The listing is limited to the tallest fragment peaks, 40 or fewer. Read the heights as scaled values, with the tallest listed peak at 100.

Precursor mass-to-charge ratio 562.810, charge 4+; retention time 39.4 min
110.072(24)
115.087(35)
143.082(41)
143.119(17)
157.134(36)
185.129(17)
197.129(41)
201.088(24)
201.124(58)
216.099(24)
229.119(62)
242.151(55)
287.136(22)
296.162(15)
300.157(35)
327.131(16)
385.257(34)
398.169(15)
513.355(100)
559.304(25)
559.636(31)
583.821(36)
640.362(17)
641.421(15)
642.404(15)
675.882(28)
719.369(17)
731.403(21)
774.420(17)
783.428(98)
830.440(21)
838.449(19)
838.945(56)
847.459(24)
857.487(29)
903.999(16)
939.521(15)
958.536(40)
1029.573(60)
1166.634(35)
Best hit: AAVEALQSQALHATSQQ(deam)PLRK
P(correct): 0.55
Other candidates: AAVEALQSQALHATSQ(deam)QPLRK [0.45]
Protein's organism: Homo sapiens
Annotation (first sequence): 110.07 [imm. H], 115.09 [a2], 143.08 [b2], 157.13 [int(AL-CO)], 185.13 [int(AL)], 201.09 [int(EA)], 201.12 [int(VE-CO)], 216.10 [int(QS)], 229.12 [int(VE)], 242.15 [b3], 287.14 [int(SQA)], 300.16 [int(AVE)], 513.36 [y4], 583.82 [y10^2+], 640.36 [y11^2+], 675.88 [y12^2+], 731.40 [y13-NH3^2+], 774.42 [y14-H2O^2+], 783.43 [y14^2+], 838.45 [y15-H2O^2+], 838.95 [y15-NH3^2+], 847.46 [y15^2+], 857.49 [y7], 904.00 [y16^2+], 939.52 [y17^2+], 958.54 [y8], 1029.57 [y9], 1166.63 [y10]

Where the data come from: Source organism: Homo sapiens. Enzyme: trypsin. How were the ions fragmented? By HCD.